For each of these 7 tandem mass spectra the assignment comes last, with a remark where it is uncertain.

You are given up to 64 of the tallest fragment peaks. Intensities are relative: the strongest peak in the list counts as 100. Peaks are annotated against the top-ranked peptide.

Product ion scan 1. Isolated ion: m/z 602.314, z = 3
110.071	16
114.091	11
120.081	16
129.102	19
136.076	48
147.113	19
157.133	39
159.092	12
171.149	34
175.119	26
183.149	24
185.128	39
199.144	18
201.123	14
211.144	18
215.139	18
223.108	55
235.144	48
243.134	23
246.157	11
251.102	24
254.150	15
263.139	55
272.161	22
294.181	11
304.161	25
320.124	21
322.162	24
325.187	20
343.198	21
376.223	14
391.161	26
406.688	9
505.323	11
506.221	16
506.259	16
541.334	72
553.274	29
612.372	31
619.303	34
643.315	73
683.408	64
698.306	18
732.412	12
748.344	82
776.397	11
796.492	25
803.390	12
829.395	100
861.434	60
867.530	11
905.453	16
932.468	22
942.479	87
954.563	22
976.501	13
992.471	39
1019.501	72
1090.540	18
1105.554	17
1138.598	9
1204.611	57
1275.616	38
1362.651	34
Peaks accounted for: 1275.616 -> y12+, 171.149 -> a2+, 1362.651 -> y13+, 147.113 -> y1+, 129.102 -> y1-H2O+, 199.144 -> b2+, 976.501 -> y9+
Top candidate: VVEISPDSAAESSIDRK isolated at M+2
Match confidence: 70%
Runners-up: other, 30%

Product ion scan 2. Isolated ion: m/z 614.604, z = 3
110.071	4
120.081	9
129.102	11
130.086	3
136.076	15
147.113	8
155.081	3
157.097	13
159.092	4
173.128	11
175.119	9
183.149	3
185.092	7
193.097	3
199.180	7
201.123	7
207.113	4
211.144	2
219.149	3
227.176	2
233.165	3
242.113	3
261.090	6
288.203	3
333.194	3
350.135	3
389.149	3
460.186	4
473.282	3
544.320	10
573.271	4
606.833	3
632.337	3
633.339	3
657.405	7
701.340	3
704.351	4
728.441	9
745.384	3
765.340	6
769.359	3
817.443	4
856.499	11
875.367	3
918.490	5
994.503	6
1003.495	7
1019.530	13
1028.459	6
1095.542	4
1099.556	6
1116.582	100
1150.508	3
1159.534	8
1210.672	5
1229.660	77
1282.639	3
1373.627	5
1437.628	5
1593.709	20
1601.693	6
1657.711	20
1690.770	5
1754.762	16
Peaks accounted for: 1657.711 -> y12+, 1754.762 -> y13+, 136.076 -> imm(Y), 157.097 -> a2+, 129.102 -> y1-H2O+, 1159.534 -> y8+, 147.113 -> y1+, 185.092 -> b2+, 765.340 -> y5-H2O+, 1437.628 -> y10+, 159.092 -> imm(W), 242.113 -> b3+, 130.086 -> y1-NH3+, 333.194 -> y2+
Top candidate: SPGYYDGRYWTM[+31.9898]WK
Match confidence: 60%
Runners-up: SPGYYDGRYW[+31.9898]TMWK, 30%; other, 10%
The peaks do not settle the modification site.

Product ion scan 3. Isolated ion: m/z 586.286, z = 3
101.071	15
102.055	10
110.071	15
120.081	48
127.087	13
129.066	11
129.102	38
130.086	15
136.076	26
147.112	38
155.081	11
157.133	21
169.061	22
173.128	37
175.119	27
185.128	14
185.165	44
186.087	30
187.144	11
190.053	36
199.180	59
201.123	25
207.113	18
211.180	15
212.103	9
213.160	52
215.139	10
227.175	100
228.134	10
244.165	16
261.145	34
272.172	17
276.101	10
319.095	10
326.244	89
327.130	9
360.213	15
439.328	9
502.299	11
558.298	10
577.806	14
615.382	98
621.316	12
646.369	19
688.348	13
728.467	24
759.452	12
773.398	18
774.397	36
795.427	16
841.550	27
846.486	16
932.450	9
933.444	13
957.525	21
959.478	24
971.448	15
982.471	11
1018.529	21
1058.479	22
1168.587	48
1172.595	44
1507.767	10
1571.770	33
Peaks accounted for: 120.081 -> imm(F), 1168.587 -> y10+, 147.112 -> y1+, 129.102 -> y1-H2O+, 1571.770 -> y13+, 186.087 -> b2+, 169.061 -> b2-NH3+, 795.427 -> y7+, 130.086 -> y1-NH3+, 101.071 -> imm(Q), 1507.767 -> y13-CH4SO+, 102.055 -> imm(E)
Top candidate: GQM[+15.9949]QKPFEDTTFALK
Match confidence: 45%
Runners-up: other, 55%

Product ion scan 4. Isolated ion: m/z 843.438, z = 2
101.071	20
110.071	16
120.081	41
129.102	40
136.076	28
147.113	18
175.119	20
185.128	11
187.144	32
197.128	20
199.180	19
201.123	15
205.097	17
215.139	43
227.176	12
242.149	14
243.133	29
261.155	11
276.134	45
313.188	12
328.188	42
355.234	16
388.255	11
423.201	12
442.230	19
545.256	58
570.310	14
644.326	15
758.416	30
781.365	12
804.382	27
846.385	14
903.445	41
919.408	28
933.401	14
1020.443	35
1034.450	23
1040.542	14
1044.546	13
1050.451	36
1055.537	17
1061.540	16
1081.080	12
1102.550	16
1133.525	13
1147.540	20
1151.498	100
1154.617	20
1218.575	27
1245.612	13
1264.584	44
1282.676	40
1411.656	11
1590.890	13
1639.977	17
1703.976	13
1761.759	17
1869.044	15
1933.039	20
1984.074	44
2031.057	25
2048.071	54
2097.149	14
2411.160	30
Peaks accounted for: 136.076 -> imm(Y), 1218.575 -> y10+, 1034.450 -> y8+, 175.119 -> y1+, 1147.540 -> y9+, 110.071 -> imm(H), 355.234 -> b4+, 933.401 -> y7+, 185.128 -> b2+
Top candidate: ALLGIAITDIDHYDR
Match confidence: 70%
Runners-up: other, 30%

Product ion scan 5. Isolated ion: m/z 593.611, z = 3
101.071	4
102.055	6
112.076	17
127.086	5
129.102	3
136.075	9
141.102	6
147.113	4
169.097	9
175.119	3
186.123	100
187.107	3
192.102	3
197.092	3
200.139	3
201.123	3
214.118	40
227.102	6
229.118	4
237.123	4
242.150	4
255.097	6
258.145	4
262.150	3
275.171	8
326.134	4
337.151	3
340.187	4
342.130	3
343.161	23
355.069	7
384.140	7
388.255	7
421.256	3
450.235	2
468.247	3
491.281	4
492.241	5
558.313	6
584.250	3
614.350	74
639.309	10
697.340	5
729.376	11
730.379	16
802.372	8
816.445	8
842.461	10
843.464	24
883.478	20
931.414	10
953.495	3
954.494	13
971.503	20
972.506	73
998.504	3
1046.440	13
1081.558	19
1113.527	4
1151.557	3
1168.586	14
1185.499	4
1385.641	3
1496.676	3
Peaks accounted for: 883.478 -> y7+, 136.075 -> imm(Y), 102.055 -> imm(E), 558.313 -> y4+, 101.071 -> imm(Q), 237.123 -> a2+, 1113.527 -> y9+, 998.504 -> y8+, 1385.641 -> y12+, 175.119 -> y1+, 421.256 -> y3+, 1496.676 -> y13-NH3+
Top candidate: YTQSNADDPEVHFVR isolated at M+1
Match confidence: 90%
Formula: C77H112N22O27 | Backbone bonds with an ion: 7 of 14 | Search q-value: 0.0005

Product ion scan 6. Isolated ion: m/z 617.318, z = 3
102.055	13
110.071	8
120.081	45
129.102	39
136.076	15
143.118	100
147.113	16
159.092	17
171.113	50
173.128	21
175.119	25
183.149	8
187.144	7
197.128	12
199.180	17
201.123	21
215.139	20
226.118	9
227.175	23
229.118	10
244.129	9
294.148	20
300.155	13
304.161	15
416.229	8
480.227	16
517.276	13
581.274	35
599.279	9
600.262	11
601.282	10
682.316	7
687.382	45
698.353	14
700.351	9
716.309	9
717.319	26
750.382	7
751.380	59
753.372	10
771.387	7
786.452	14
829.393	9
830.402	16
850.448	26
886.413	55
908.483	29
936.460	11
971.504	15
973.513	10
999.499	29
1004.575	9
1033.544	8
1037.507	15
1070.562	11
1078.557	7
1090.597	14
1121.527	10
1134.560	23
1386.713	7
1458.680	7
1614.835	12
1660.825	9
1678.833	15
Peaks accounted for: 143.118 -> a2+, 751.380 -> y6+, 886.413 -> b8+, 171.113 -> b2+, 687.382 -> y6-CH4SO+, 129.102 -> y1-H2O+, 581.274 -> y4+, 999.499 -> b9+, 850.448 -> y7+, 201.123 -> int. VE-CO, 215.139 -> int. LT, 294.148 -> y2+, 159.092 -> imm(W), 480.227 -> y3+, 147.113 -> y1+, 1678.833 -> y14+, 971.504 -> a9+, 786.452 -> y7-CH4SO+, 517.276 -> y4-CH4SO+, 102.055 -> imm(E), 300.155 -> b3+, 1614.835 -> y14-CH4SO+, 197.128 -> int. LT-H2O, 229.118 -> int. VE, 753.372 -> b7-H2O+, 244.129 -> int. DK, 1660.825 -> y14-H2O+, 416.229 -> y3-CH4SO+, 187.144 -> int. LT-CO, 771.387 -> b7+, 1078.557 -> y9+
Top candidate: AVEVDKEDIVGLTWM[+15.9949]K isolated at M+1
Match confidence: 98%
Formula: C82H133N19O27S | Backbone bonds with an ion: 10 of 15 | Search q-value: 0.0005

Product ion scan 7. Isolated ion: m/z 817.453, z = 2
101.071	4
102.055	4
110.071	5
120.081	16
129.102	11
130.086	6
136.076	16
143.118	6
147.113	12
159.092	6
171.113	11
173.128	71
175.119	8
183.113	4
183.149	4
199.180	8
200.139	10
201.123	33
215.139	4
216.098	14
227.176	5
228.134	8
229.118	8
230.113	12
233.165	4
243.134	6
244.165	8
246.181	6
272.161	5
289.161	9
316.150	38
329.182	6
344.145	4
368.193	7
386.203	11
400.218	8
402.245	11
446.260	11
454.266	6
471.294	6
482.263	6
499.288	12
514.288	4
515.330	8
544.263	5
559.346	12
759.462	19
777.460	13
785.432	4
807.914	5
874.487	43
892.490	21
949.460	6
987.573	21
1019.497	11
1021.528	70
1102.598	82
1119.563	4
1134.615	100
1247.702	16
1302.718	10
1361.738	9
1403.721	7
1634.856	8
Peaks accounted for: 1134.615 -> y10+, 1021.528 -> y9+, 892.490 -> y8+, 136.076 -> imm(Y), 1247.702 -> y11+, 216.098 -> int. TN, 777.460 -> y7+, 499.288 -> b5+, 171.113 -> b2+, 402.245 -> y4+, 386.203 -> b4+, 1019.497 -> b9+, 200.139 -> int. NI-CO, 289.161 -> y3+, 1361.738 -> y12+, 228.134 -> int. NI, 244.165 -> a3+, 199.180 -> int. II-CO, 515.330 -> y5+, 400.218 -> int. ATNI, 175.119 -> y1+, 368.193 -> b4-H2O+, 471.294 -> a5+, 243.134 -> int. IE, 143.118 -> a2+, 482.263 -> b5-NH3+, 329.182 -> int. TNI, 227.176 -> int. II, 272.161 -> b3+, 215.139 -> int. IE-CO, 102.055 -> imm(E)
Top candidate: VATNIIEDYVILGGR isolated at M+1
Match confidence: 99%
Formula: C73H121N19O23 | Backbone bonds with an ion: 12 of 14 | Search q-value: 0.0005

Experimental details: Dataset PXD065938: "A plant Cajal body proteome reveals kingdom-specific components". Biological source: Nicotiana benthamiana. The study isolates plant Cajal bodies from Nicotiana benthamiana leaves by fluorescence-activated nuclei and particle sorting of coilin-GFP-labelled particles and profiles them by label-free proteomics against nuclear input and negative-control samples. TurboID proximity labelling with Cajal body proteins as baits, against free TurboID, complements the isolated proteome. The deposited runs are search-engine peak list partitions, each pooling spectra from all samples of one experiment. Digested with trypsin. The peak lists were processed by MaxQuant, which moves fragments of known charge to their 1+ m/z.